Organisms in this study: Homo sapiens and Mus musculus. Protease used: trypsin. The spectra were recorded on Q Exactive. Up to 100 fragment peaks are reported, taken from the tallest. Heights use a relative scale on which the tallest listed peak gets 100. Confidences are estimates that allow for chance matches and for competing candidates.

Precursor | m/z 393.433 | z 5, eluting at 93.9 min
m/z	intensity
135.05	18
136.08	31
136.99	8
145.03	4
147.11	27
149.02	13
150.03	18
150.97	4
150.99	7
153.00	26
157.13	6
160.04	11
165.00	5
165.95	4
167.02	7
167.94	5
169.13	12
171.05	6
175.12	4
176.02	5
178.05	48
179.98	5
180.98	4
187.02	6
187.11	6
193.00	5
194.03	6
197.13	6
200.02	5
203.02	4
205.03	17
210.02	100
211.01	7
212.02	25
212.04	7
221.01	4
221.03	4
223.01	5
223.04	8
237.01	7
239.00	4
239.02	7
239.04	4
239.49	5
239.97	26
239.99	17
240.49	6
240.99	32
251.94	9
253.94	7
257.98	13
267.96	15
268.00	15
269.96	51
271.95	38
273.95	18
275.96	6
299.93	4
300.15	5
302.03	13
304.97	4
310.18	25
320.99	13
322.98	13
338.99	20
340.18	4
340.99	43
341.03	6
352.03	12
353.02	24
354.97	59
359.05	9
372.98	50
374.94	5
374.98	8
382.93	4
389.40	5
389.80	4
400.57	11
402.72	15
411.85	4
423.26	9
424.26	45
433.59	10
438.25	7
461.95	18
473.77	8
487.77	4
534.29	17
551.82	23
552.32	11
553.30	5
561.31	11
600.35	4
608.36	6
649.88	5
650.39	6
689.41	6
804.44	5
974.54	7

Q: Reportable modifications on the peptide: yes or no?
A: Nope.

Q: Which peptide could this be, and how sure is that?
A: LRQYKDVAKPVIELYK
Certainty: secure, 99%

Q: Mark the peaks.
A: 136.08 imm Y | 147.11 y1 | 310.18 y2 | 400.57 b10(3+) | 402.72 b6(2+) | 423.26 y3 | 433.59 b11(3+) | 487.77 b8(2+) | 534.29 y4-18 | 551.82 b9(2+) | 561.31 b4 | 600.35 b10(2+) | 649.88 b11(2+) | 650.39 b11(2+) M+1 | 689.41 b5 | 804.44 b6 | 974.54 b8